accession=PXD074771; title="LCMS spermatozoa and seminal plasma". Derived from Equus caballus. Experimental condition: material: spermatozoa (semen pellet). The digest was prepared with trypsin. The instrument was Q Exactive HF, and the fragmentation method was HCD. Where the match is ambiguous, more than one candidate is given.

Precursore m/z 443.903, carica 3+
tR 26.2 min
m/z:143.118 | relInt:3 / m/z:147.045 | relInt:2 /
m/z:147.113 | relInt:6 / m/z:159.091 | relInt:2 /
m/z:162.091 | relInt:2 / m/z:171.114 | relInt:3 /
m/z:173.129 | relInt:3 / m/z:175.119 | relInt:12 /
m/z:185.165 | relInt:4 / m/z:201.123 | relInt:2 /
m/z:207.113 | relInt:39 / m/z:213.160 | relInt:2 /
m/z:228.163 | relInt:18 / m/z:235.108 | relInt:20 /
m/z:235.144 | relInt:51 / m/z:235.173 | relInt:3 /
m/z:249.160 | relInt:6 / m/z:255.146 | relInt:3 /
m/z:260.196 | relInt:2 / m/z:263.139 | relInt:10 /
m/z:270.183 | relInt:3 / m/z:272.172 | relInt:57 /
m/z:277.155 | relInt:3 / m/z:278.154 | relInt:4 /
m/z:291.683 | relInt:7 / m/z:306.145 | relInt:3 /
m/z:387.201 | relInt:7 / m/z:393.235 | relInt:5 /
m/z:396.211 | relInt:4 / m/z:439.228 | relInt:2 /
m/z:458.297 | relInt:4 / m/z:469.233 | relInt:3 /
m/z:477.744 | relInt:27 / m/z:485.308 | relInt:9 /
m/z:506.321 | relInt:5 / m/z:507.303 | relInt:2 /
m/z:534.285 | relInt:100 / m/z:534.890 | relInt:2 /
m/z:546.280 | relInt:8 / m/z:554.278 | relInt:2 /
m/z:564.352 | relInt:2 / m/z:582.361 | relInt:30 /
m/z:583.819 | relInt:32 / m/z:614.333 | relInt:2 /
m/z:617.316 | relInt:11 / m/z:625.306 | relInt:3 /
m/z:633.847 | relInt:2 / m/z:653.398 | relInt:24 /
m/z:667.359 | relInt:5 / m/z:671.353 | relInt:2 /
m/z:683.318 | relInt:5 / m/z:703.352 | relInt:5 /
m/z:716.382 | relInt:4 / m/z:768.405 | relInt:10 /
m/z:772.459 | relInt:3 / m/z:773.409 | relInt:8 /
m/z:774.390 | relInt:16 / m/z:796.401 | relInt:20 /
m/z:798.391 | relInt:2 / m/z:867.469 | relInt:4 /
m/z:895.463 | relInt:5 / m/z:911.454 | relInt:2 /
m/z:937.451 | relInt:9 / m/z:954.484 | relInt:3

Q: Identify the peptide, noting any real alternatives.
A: YVIYAYREPR
Confidence in the match: confident

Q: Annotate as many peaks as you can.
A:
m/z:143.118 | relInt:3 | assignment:? / m/z:147.045 | relInt:2 | assignment:? /
m/z:147.113 | relInt:6 | assignment:? / m/z:159.091 | relInt:2 | assignment:? /
m/z:162.091 | relInt:2 | assignment:? / m/z:171.114 | relInt:3 | assignment:? /
m/z:173.129 | relInt:3 | assignment:? / m/z:175.119 | relInt:12 | assignment:y1 /
m/z:185.165 | relInt:4 | assignment:int VI-28 / m/z:201.123 | relInt:2 | assignment:? /
m/z:207.113 | relInt:39 | assignment:? / m/z:213.160 | relInt:2 | assignment:int VI /
m/z:228.163 | relInt:18 | assignment:? / m/z:235.108 | relInt:20 | assignment:? /
m/z:235.144 | relInt:51 | assignment:a2 / m/z:235.173 | relInt:3 | assignment:? /
m/z:249.160 | relInt:6 | assignment:int IY-28 / m/z:255.146 | relInt:3 | assignment:y2-17 /
m/z:260.196 | relInt:2 | assignment:? / m/z:263.139 | relInt:10 | assignment:b2 /
m/z:270.183 | relInt:3 | assignment:? / m/z:272.172 | relInt:57 | assignment:y2 /
m/z:277.155 | relInt:3 | assignment:int IY / m/z:278.154 | relInt:4 | assignment:? /
m/z:291.683 | relInt:7 | assignment:? / m/z:306.145 | relInt:3 | assignment:? /
m/z:387.201 | relInt:7 | assignment:? / m/z:393.235 | relInt:5 | assignment:? /
m/z:396.211 | relInt:4 | assignment:y6^2 / m/z:439.228 | relInt:2 | assignment:? /
m/z:458.297 | relInt:4 | assignment:? / m/z:469.233 | relInt:3 | assignment:y7-17^2 /
m/z:477.744 | relInt:27 | assignment:y7^2 / m/z:485.308 | relInt:9 | assignment:? /
m/z:506.321 | relInt:5 | assignment:? / m/z:507.303 | relInt:2 | assignment:? /
m/z:534.285 | relInt:100 | assignment:y8^2 / m/z:534.890 | relInt:2 | assignment:? /
m/z:546.280 | relInt:8 | assignment:? / m/z:554.278 | relInt:2 | assignment:? /
m/z:564.352 | relInt:2 | assignment:? / m/z:582.361 | relInt:30 | assignment:? /
m/z:583.819 | relInt:32 | assignment:y9^2 / m/z:614.333 | relInt:2 | assignment:? /
m/z:617.316 | relInt:11 | assignment:? / m/z:625.306 | relInt:3 | assignment:? /
m/z:633.847 | relInt:2 | assignment:? / m/z:653.398 | relInt:24 | assignment:? /
m/z:667.359 | relInt:5 | assignment:? / m/z:671.353 | relInt:2 | assignment:? /
m/z:683.318 | relInt:5 | assignment:? / m/z:703.352 | relInt:5 | assignment:y5-17 /
m/z:716.382 | relInt:4 | assignment:? / m/z:768.405 | relInt:10 | assignment:? /
m/z:772.459 | relInt:3 | assignment:? / m/z:773.409 | relInt:8 | assignment:y6-18 /
m/z:774.390 | relInt:16 | assignment:y6-17 / m/z:796.401 | relInt:20 | assignment:? /
m/z:798.391 | relInt:2 | assignment:? / m/z:867.469 | relInt:4 | assignment:? /
m/z:895.463 | relInt:5 | assignment:? / m/z:911.454 | relInt:2 | assignment:? /
m/z:937.451 | relInt:9 | assignment:y7-17 / m/z:954.484 | relInt:3 | assignment:y7
Likely interfering peptide: SFAPPAGIK (2+, m/z 444.25): 147.113: y1; 235.108: b2; 260.196: y2; 306.145: b3; 485.308: y5; 582.361: y6; 653.398: y7